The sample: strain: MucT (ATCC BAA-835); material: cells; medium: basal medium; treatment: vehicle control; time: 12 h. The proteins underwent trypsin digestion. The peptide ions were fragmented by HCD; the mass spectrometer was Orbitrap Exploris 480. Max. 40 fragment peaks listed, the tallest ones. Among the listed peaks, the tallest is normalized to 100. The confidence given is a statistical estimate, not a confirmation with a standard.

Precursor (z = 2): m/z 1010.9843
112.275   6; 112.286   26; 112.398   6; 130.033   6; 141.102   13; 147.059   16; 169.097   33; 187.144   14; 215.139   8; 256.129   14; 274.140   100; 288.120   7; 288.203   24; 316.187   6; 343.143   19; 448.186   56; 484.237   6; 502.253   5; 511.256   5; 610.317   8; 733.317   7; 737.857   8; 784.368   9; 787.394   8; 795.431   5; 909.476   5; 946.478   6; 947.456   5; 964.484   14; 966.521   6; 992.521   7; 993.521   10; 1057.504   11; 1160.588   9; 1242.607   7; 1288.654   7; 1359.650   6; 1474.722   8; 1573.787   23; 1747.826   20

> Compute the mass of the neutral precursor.
2019.954 Da, where the mass equals 2 times (m/z − 1.00728).

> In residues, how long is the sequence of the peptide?
19 residues.

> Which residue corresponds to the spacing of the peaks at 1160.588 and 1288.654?
The gap is 128.066, which matches glutamine (Q), residue mass 128.059.

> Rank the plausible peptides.
1. TLTGEYNGKPVQGEVC[Propionamide]PAS - 90%

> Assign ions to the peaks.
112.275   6 ?; 112.286   26 ?; 112.398   6 ?; 130.033   6 ?; 141.102   13 int(PA-CO); 147.059   16 ?; 169.097   33 int(PA); 187.144   14 a2; 215.139   8 b2; 256.129   14 y3-H2O; 274.140   100 y3; 288.120   7 int(TGE); 288.203   24 ?; 316.187   6 b3; 343.143   19 int(C[Propionamide]PA); 448.186   56 y4; 484.237   6 b5-H2O; 502.253   5 b5; 511.256   5 ?; 610.317   8 int(PVQGEV); 733.317   7 y7; 737.857   8 b14++; 784.368   9 ?; 787.394   8 b15++; 795.431   5 ?; 909.476   5 ?; 946.478   6 b9-H2O; 947.456   5 b9-NH3; 964.484   14 b9; 966.521   6 ?; 992.521   7 ?; 993.521   10 ?; 1057.504   11 y10; 1160.588   9 b11; 1242.607   7 y12; 1288.654   7 b12; 1359.650   6 ?; 1474.722   8 b14; 1573.787   23 b15; 1747.826   20 b16

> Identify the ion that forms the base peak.
The ion y3 accounts for m/z 274.140: the last 3 residues (PAS), charge 1+.

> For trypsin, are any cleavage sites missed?
No.